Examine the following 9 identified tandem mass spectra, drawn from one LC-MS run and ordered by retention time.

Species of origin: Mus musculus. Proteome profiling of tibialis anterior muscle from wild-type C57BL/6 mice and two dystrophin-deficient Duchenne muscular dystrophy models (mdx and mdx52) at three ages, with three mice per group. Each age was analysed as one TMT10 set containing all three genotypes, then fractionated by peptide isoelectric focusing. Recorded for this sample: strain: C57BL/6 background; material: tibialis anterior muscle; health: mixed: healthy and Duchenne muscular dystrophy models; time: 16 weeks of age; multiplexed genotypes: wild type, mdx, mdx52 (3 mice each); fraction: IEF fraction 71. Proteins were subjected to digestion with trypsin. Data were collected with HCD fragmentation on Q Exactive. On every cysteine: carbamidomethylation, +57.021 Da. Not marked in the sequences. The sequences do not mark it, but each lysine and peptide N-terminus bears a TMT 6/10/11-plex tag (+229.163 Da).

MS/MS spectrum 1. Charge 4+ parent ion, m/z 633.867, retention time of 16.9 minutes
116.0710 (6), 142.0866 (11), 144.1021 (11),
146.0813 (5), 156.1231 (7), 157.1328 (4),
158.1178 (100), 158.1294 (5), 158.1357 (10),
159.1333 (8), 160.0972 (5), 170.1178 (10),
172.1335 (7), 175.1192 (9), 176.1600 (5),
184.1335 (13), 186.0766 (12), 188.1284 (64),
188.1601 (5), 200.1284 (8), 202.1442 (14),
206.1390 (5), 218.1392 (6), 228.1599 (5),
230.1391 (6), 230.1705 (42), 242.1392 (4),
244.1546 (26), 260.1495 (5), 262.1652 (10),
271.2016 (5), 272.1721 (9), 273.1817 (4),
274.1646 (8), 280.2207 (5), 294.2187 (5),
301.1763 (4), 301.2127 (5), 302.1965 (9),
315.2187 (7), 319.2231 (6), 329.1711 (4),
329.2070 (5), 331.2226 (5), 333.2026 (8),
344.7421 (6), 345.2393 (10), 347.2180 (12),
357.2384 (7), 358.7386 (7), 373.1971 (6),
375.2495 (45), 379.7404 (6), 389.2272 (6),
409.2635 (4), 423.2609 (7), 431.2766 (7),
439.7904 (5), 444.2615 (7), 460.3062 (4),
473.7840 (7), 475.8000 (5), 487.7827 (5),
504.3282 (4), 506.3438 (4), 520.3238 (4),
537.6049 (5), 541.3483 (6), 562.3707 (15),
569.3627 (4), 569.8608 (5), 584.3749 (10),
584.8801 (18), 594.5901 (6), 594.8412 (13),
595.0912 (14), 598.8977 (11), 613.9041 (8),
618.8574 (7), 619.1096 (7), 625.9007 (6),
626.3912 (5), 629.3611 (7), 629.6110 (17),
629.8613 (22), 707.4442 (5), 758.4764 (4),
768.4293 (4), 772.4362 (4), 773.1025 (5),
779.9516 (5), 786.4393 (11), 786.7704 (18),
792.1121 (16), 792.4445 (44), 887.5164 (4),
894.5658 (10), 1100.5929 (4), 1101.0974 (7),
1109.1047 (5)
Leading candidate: KEEEGQKEEEKPR (0.90)
Modifications: only the fixed ones
Cleavages seen: 9 of 12
Measured neutral mass: 2531.439 Da
Assigned peaks:
  175.1192 y1
  230.1705 intact tag
  272.1721 y2
  294.2187 b1^2+
  315.2187 y3^2+
  358.7386 b2^2+
  379.7404 y4^2+
  423.2609 b3^2+
  444.2615 y5^2+
  487.7827 b4^2+
  629.3611 p-H2O^4+
  629.6110 p-NH3^4+
  629.8613 p-NH3^4+ isotope
  758.4764 y4
  779.9516 y9^2+
  887.5164 y5

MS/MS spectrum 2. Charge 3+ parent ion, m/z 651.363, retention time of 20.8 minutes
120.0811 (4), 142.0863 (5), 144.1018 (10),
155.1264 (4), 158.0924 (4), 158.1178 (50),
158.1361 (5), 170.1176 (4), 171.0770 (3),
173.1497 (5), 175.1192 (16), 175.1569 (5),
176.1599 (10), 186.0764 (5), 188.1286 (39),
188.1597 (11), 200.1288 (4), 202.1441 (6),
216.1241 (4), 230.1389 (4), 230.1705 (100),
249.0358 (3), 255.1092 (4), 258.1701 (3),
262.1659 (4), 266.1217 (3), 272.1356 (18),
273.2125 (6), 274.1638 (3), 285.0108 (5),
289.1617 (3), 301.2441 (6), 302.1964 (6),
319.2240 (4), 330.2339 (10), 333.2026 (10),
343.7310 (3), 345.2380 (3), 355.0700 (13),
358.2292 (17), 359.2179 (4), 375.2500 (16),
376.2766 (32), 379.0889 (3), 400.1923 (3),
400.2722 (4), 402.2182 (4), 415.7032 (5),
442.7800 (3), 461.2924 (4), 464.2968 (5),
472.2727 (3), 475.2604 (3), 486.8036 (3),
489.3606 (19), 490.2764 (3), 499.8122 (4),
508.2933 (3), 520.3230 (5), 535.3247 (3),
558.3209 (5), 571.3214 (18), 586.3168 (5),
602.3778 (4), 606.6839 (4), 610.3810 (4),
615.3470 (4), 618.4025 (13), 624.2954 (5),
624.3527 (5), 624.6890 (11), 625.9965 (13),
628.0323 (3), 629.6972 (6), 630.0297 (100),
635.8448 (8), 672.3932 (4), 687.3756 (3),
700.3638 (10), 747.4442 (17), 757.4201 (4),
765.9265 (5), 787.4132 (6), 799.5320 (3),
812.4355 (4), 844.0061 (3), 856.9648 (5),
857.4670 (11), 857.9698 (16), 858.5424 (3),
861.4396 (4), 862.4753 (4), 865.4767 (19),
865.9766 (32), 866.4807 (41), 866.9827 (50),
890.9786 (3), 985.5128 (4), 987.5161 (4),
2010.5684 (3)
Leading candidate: QNNM(ox)KDEEIK (0.90)
Modifications: oxidation on M4
Cleavages seen: 8 of 9
Measured neutral mass: 1951.067 Da
Assigned peaks:
  230.1705 intact tag
  330.2339 a1
  358.2292 b1
  376.2766 y1
  472.2727 b2
  489.3606 y2
  558.3209 a3
  586.3168 b3
  618.4025 y3
  630.0297 p-CH4SO^3+
  747.4442 y4
  862.4753 y5

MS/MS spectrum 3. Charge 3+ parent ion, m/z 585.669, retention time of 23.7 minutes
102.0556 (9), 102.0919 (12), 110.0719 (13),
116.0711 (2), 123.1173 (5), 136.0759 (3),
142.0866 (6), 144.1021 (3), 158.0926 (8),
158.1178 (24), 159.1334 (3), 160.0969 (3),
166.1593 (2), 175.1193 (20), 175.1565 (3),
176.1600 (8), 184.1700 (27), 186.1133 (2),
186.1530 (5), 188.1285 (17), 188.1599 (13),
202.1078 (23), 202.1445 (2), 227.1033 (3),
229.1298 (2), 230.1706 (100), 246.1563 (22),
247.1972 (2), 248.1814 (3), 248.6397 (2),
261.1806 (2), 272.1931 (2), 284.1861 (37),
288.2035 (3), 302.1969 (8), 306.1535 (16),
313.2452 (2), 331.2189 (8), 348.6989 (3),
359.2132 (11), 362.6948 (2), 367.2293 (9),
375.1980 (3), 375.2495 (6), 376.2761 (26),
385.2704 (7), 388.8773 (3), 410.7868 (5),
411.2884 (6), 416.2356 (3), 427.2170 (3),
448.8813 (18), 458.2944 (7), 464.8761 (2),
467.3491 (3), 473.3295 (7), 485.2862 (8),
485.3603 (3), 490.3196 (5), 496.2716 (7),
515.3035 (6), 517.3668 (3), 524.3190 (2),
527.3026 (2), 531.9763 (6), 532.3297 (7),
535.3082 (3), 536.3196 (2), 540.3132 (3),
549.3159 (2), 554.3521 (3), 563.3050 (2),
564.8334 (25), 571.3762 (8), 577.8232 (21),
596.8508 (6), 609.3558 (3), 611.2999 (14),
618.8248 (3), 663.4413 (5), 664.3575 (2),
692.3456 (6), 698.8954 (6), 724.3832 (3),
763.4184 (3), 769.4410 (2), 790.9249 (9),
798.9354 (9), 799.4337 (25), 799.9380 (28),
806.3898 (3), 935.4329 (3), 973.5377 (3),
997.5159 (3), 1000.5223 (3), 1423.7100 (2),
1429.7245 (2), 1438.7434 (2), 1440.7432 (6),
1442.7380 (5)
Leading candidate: EGFENESKK (0.90)
Modifications: only the fixed ones
Cleavages seen: 7 of 8
Measured neutral mass: 1753.985 Da
Assigned peaks:
  102.0556 E immonium
  230.1706 intact tag
  331.2189 a1
  359.2132 b1
  376.2761 y1
  410.7868 y3^2+
  416.2356 b2
  532.3297 y5^2+
  535.3082 a3
  563.3050 b3
  596.8508 y6^2+
  692.3456 b4
  698.8954 y8^2+
  806.3898 b5
  935.4329 b6

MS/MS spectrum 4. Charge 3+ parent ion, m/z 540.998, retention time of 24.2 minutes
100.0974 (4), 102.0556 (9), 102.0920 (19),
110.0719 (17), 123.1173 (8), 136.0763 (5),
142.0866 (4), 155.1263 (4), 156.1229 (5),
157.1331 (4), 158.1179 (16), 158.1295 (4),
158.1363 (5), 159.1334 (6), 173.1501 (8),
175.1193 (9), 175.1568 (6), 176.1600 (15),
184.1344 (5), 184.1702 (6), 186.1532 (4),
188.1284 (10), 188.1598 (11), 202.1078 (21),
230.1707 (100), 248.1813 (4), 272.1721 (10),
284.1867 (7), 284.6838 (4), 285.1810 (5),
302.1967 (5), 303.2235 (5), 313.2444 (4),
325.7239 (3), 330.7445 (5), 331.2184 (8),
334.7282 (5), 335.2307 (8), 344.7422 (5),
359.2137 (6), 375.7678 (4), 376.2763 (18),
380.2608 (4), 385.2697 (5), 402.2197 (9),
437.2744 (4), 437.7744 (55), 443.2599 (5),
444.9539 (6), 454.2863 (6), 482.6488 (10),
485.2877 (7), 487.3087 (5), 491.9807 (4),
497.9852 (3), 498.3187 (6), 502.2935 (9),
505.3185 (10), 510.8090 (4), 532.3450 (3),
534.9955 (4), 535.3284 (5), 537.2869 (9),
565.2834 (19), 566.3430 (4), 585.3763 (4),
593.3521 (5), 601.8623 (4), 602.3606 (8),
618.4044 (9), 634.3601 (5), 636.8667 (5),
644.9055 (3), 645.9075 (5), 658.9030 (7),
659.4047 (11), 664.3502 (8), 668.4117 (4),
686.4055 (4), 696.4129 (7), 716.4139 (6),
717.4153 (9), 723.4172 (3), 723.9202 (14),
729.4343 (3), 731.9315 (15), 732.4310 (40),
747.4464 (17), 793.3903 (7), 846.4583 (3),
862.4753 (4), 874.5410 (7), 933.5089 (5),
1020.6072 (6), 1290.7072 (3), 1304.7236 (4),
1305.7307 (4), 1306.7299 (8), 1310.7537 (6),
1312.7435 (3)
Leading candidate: TKADEKLE (0.90)
Modifications: only the fixed ones
Cleavages seen: 5 of 7
Measured neutral mass: 1619.972 Da
Assigned peaks:
  102.0556 E immonium
  230.1707 intact tag
  303.2235 a1
  331.2184 b1
  344.7422 b2^2+
  380.2608 b3^2+
  437.7744 b4^2+
  502.2935 b5^2+
  534.9955 p-H2O^3+
  535.3284 p-NH3^3+
  618.4044 y3
  729.4343 y4-H2O
  747.4464 y4
  862.4753 y5
  874.5410 b4
  933.5089 y6

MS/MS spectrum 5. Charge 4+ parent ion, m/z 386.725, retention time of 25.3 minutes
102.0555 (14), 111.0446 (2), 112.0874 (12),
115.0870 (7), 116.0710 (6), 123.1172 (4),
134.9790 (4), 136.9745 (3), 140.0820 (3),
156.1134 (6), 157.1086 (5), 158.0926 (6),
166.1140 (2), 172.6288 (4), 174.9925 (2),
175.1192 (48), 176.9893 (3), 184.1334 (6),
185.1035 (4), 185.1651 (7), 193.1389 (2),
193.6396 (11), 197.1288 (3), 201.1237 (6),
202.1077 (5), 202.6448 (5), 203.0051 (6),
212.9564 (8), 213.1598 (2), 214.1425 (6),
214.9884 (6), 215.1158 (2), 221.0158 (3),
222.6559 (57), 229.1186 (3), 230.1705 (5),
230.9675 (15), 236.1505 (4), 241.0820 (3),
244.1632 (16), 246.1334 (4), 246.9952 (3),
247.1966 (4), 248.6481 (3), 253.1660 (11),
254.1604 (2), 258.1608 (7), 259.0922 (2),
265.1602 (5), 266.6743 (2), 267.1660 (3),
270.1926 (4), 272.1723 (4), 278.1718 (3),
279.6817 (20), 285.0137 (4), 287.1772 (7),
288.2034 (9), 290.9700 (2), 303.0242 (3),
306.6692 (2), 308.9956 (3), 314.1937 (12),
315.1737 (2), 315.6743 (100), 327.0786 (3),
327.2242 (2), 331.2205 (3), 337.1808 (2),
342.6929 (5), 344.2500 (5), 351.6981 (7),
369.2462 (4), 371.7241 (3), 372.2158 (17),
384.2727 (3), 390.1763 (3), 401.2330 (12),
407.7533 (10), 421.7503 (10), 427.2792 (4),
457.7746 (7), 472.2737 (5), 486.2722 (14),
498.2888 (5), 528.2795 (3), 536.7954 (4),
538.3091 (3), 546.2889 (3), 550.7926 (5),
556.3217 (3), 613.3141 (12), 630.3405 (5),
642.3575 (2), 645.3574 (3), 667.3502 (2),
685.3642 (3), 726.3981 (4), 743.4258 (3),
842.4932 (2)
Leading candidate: REDLVEEIRR (0.99)
Modifications: only the fixed ones
Cleavages seen: 9 of 9
Measured neutral mass: 1542.871 Da
Assigned peaks:
  102.0555 E immonium
  112.0874 R-NH3 immonium
  157.1086 y1-H2O
  158.0926 y1-NH3
  166.1140 y2^2+
  175.1192 y1
  185.1651 internal LV-CO
  193.6396 b1^2+
  201.1237 internal DL-CO
  213.1598 internal LV
  214.1425 y3-NH3^2+
  222.6559 y3^2+
  229.1186 internal DL
  230.1705 intact tag
  241.0820 internal EE-H2O
  258.1608 b2^2+
  259.0922 internal EE
  270.1926 internal IR
  278.1718 y4-H2O^2+
  287.1772 y4^2+
  306.6692 b3-H2O^2+
  314.1937 y2-NH3
  315.6743 b3^2+
  331.2205 y2
  342.6929 y5-H2O^2+
  351.6981 y5^2+
  372.2158 b4^2+
  401.2330 y6^2+
  421.7503 b5^2+
  427.2792 y3-NH3
  457.7746 y7^2+
  486.2722 b6^2+
  498.2888 b2-NH3
  528.2795 internal EEIR
  550.7926 b7^2+
  556.3217 y4-NH3
  613.3141 b3-NH3
  630.3405 b3
  685.3642 y5-NH3
  726.3981 b4-NH3
  743.4258 b4
  842.4932 b5

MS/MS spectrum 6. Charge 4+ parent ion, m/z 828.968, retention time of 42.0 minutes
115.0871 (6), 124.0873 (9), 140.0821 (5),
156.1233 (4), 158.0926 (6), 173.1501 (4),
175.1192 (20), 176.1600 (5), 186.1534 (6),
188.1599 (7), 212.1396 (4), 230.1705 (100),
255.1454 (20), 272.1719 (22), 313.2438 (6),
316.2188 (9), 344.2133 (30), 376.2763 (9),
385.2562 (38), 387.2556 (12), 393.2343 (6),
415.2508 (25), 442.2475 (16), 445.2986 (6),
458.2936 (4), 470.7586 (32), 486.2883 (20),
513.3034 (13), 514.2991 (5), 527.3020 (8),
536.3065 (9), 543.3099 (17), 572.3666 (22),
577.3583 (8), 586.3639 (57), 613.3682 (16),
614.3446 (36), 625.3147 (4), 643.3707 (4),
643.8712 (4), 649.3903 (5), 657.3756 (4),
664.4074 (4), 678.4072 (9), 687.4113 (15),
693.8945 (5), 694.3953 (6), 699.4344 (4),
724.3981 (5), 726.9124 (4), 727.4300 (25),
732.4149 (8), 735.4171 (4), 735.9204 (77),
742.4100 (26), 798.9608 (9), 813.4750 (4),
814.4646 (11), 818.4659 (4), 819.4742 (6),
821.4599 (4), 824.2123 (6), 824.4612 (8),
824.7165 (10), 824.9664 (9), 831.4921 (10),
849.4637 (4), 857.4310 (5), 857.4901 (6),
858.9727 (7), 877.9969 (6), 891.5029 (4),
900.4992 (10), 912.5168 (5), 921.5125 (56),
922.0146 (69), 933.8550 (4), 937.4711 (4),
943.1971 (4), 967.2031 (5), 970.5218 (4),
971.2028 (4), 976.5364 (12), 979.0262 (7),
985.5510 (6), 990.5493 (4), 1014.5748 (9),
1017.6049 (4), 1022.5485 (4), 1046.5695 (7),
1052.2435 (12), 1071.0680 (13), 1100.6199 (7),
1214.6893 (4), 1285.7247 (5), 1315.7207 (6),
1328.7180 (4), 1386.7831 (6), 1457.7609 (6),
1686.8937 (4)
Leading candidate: NAAGAISKPSDSTGPITAKDEVELPR via the M+1 peak (0.90)
Modifications: only the fixed ones
Cleavages seen: 23 of 25
Measured neutral mass: 3311.843 Da (M+1 peak)
Assigned peaks:
  158.0926 y1-NH3
  175.1192 y1
  230.1705 intact tag
  255.1454 y2-NH3
  272.1719 y2
  316.2188 a1
  344.2133 b1
  385.2562 y3
  387.2556 a2
  415.2508 b2
  445.2986 internal SK
  458.2936 a3
  486.2883 b3
  514.2991 y4
  543.3099 b4
  577.3583 b8-H2O^2+
  586.3639 b8^2+
  613.3682 y5
  614.3446 b5
  643.3707 y9^2+
  643.8712 y9^2+ isotope
  657.3756 internal KPSD
  678.4072 b10^2+
  693.8945 y10^2+
  694.3953 y10^2+ isotope
  699.4344 a6
  724.3981 y6-H2O
  726.9124 b11-H2O^2+
  727.4300 b6
  735.9204 b11^2+
  742.4100 y6
  798.9608 y12^2+
  814.4646 b7
  818.4659 y13-H2O^2+
  824.2123 p-H2O^4+
  824.4612 p-NH3^4+
  824.7165 p-NH3^4+ isotope
  824.9664 p-NH3^4+ 2nd isotope
  849.4637 b14-H2O^2+
  857.4310 y7
  857.4901 b20^3+
  877.9969 y14^2+
  900.4992 b21^3+
  921.5125 y15^2+
  922.0146 y15^2+ isotope
  970.5218 y16-NH3^2+
  976.5364 b23^3+
  979.0262 y16^2+
  1022.5485 y17^2+
  1071.0680 y18^2+
  1214.6893 y8
  1285.7247 y9
  1386.7831 y10

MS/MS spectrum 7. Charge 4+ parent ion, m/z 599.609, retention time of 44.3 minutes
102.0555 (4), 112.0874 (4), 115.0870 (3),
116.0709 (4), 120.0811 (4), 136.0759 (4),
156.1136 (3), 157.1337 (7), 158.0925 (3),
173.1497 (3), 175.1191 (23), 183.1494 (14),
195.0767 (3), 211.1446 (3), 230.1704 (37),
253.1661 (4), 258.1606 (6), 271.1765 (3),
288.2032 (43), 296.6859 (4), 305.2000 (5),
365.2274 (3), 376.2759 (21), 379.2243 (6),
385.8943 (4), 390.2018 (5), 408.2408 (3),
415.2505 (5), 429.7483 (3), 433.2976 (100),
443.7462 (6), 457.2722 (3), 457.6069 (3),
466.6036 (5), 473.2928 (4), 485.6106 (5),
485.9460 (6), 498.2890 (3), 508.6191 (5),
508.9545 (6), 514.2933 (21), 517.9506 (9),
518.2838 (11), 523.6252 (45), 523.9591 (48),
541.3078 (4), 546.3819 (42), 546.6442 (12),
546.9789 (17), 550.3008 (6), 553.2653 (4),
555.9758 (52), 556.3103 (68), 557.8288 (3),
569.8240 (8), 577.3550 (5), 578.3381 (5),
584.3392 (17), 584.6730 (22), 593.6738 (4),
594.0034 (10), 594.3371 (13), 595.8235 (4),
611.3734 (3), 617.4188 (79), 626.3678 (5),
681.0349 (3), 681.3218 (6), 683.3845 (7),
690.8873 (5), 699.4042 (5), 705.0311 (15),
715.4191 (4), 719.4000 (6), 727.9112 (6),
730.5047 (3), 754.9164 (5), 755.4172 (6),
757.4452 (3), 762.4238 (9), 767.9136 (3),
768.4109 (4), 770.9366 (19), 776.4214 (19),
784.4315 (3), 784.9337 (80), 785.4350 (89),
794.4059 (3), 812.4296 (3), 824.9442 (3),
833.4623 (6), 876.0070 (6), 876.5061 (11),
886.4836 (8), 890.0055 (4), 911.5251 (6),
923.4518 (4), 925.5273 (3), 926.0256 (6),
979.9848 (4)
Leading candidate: ERIEEIRLEGNPIALGK (0.99)
Modifications: only the fixed ones
Cleavages seen: 12 of 16
Measured neutral mass: 2394.407 Da
Assigned peaks:
  102.0555 E immonium
  112.0874 R-NH3 immonium
  183.1494 internal PI-CO
  211.1446 internal PI
  230.1704 intact tag
  258.1606 b2^2+
  376.2759 y1
  379.2243 b4^2+
  385.8943 b7^3+
  433.2976 y2
  443.7462 b5^2+
  466.6036 b9^3+
  485.6106 b10^3+
  485.9460 b10^3+ isotope
  498.2890 b2-NH3
  523.6252 b11^3+
  523.9591 b11^3+ isotope
  546.3819 y3
  555.9758 b12^3+
  556.3103 b12^3+ isotope
  569.8240 b7-NH3^2+
  578.3381 b7^2+
  593.6738 b13^3+
  611.3734 b3-NH3
  617.4188 y4
  626.3678 b8-NH3^2+
  690.8873 b9-NH3^2+
  699.4042 b9^2+
  719.4000 b10-NH3^2+
  727.9112 b10^2+
  730.5047 y5
  757.4452 b4
  776.4214 b11-NH3^2+
  784.9337 b11^2+
  785.4350 b11^2+ isotope
  824.9442 b12-NH3^2+
  833.4623 b12^2+
  876.0070 y14-NH3^2+
  876.5061 y14-NH3^2+ isotope
  886.4836 b5
  890.0055 b13^2+
  925.5273 b14^2+
  926.0256 b14^2+ isotope

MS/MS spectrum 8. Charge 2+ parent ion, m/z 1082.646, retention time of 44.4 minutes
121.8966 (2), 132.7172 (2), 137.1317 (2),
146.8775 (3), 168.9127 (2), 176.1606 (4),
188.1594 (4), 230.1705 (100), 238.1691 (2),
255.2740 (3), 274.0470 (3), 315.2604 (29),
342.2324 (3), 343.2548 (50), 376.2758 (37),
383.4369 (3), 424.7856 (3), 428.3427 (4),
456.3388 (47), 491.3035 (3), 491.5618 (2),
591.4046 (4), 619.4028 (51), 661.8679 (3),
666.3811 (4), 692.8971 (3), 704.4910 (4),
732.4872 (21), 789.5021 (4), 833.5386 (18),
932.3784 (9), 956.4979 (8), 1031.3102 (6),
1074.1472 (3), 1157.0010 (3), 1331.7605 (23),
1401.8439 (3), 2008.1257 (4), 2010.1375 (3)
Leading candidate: ILYLTPEQEKDK (0.99)
Modifications: only the fixed ones
Cleavages seen: 7 of 11
Measured neutral mass: 2163.277 Da
Assigned peaks:
  230.1705 intact tag
  315.2604 a1
  343.2548 b1
  376.2758 y1
  428.3427 a2
  456.3388 b2
  491.3035 y2
  591.4046 a3
  619.4028 b3
  666.3811 y7^2+
  704.4910 a4
  732.4872 b4
  833.5386 b5
  1331.7605 y7

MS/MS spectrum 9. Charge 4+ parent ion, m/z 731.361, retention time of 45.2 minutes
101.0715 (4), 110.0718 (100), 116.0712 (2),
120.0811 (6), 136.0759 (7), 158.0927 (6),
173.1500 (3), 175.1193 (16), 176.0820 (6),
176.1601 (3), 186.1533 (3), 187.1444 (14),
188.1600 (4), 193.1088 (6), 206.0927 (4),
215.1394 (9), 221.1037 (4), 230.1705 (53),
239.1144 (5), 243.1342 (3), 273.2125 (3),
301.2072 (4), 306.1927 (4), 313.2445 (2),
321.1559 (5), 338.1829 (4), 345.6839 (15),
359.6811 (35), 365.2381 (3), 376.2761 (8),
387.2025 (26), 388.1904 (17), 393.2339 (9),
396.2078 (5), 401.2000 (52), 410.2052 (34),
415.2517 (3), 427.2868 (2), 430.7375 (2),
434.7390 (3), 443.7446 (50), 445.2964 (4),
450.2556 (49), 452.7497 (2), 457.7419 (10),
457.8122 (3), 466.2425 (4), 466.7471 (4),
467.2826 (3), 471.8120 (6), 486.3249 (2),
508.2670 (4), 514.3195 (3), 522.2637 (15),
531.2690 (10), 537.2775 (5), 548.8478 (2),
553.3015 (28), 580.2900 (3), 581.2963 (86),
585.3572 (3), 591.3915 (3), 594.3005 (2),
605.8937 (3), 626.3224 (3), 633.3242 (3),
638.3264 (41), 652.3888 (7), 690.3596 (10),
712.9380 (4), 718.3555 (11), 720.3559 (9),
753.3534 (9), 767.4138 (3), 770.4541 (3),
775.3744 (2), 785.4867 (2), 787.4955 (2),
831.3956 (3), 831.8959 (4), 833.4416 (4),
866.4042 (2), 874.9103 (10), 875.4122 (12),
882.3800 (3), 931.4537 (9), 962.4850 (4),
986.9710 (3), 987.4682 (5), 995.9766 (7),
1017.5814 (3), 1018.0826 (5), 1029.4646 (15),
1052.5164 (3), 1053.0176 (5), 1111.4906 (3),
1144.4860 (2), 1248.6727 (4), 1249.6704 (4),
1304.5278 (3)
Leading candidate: YGMHTLEISKCDFEDTAQYR (0.99)
Modifications: only the fixed ones
Cleavages seen: 18 of 19
Measured neutral mass: 2921.415 Da
Assigned peaks:
  101.0715 Q immonium
  110.0718 H immonium
  120.0811 F immonium
  136.0759 Y immonium
  158.0927 y1-NH3
  175.1193 y1
  187.1444 internal TL-CO
  215.1394 internal TL
  221.1037 internal HT-H2O
  230.1705 intact tag
  239.1144 internal HT
  243.1342 internal LE
  321.1559 y2-NH3
  338.1829 y2
  359.6811 b4^2+
  365.2381 a1
  393.2339 b1
  401.2000 b5-H2O^2+
  410.2052 b5^2+
  427.2868 internal SK-H2O
  445.2964 internal SK
  450.2556 b2
  457.7419 b6-H2O^2+
  466.2425 y3
  466.7471 b6^2+
  522.2637 b7-H2O^2+
  531.2690 b7^2+
  537.2775 y4
  553.3015 a3
  581.2963 b3
  633.3242 internal KCD
  638.3264 y5
  690.3596 a4
  718.3555 b4
  720.3559 internal SKCD
  753.3534 y6
  831.3956 y11^2+
  831.8959 y11^2+ isotope
  866.4042 y12-NH3^2+
  874.9103 y12^2+
  875.4122 y12^2+ isotope
  931.4537 y13^2+
  986.9710 y14-H2O^2+
  987.4682 y14-NH3^2+
  995.9766 y14^2+
  1029.4646 y8
  1052.5164 y15^2+
  1053.0176 y15^2+ isotope
  1144.4860 y9
  1304.5278 y10